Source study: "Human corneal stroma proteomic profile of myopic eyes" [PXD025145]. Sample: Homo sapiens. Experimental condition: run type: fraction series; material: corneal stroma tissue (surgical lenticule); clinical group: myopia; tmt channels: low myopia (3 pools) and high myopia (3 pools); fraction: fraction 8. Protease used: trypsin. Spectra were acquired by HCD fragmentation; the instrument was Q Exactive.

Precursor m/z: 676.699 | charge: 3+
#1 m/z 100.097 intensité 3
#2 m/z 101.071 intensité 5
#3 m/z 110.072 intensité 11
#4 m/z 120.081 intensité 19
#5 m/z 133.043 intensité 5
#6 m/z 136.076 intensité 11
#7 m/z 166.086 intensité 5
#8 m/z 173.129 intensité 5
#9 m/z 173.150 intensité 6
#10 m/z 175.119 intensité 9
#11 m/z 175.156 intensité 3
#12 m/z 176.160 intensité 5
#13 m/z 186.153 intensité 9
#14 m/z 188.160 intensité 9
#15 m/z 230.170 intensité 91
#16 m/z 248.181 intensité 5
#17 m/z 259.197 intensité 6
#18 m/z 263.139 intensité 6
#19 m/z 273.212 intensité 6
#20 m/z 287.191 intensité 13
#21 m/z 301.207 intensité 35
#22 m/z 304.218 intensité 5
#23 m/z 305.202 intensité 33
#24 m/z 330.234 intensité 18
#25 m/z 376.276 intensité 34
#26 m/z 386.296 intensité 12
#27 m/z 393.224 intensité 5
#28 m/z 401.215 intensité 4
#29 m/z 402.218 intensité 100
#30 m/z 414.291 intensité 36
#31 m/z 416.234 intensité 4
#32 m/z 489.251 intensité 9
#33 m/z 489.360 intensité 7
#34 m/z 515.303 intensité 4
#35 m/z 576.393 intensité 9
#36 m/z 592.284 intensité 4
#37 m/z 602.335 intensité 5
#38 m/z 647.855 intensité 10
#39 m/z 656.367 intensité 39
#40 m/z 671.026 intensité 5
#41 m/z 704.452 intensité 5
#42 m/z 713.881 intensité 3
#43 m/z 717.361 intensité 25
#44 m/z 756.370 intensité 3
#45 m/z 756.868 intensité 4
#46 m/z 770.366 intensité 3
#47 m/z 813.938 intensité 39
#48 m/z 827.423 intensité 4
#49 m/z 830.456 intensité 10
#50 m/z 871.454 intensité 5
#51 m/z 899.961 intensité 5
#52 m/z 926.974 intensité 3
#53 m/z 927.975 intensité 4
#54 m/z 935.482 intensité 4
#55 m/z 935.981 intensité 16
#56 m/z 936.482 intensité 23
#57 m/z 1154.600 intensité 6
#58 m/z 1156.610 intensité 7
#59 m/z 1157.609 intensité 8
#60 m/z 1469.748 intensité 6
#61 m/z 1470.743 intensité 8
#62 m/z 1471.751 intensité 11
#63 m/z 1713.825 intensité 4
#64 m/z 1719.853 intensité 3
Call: unidentified